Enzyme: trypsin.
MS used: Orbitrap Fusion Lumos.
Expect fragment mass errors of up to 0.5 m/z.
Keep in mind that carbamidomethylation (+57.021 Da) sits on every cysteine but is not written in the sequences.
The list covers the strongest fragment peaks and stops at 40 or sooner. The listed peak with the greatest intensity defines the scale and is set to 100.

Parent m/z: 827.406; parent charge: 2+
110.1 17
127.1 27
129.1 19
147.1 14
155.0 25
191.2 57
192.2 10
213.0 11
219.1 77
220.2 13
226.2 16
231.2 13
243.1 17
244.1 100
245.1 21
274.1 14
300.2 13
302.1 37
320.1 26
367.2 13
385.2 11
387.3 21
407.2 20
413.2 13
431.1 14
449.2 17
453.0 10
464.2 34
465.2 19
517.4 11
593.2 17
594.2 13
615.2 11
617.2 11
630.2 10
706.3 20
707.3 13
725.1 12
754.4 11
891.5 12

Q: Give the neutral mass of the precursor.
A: (m/z − 1.00728) × 2 = 1652.797 Da.

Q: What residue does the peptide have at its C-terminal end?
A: Lysine (K).

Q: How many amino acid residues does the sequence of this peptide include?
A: The peptide is 15 residues long.

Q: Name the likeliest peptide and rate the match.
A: M[Oxidation]ATELSDAILEGYPK [near certain, 99%]

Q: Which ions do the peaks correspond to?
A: 244.1 -> y2, 219.1 -> b2, 191.2 -> a2, 302.1 -> b3-H2O, 464.2 -> y4, 320.1 -> b3, 407.2 -> y3, 706.3 -> y6, 129.1 -> y1-H2O, 593.2 -> y5, 449.2 -> b4, 226.2 -> y2-H2O, 431.1 -> b4-H2O, 147.1 -> y1

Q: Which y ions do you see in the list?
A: y1, y2, y3, y4, y5 and y6.

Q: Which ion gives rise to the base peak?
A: m/z 244.1 = y2; the last 2 residues (PK), charge 1+.

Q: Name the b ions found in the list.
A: b2, b3 and b4.